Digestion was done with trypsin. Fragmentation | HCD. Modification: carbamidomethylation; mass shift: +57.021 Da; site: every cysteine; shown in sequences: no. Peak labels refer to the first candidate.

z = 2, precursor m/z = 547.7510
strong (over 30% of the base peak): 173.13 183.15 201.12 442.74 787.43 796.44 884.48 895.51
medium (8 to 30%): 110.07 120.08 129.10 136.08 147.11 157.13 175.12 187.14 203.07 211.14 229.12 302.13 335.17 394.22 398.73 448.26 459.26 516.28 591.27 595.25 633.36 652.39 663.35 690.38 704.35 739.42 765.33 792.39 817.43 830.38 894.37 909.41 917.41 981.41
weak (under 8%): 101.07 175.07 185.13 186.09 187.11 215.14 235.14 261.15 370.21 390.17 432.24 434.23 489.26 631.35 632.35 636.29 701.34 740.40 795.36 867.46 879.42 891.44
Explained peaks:
y1: 175.12
y3: 489.26
y4: 636.29
y5: 765.33
y6: 894.37
y7: 981.41
b2: 201.12
y5-CH4SO: 701.34
y6-CH4SO: 830.38
y7-CH4SO: 917.41
a2: 173.13
Q immonium: 101.07
Peptide call: ISEEM[+15.9949]WQR, 99%
Modified residues: oxidation on M5 | Cleavages seen: 6 of 7 | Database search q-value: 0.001 | Precursor neutral mass: 1093.487 Da | Specificity: one end was not made by the enzyme | Order not shown by the fragments: W6-Q7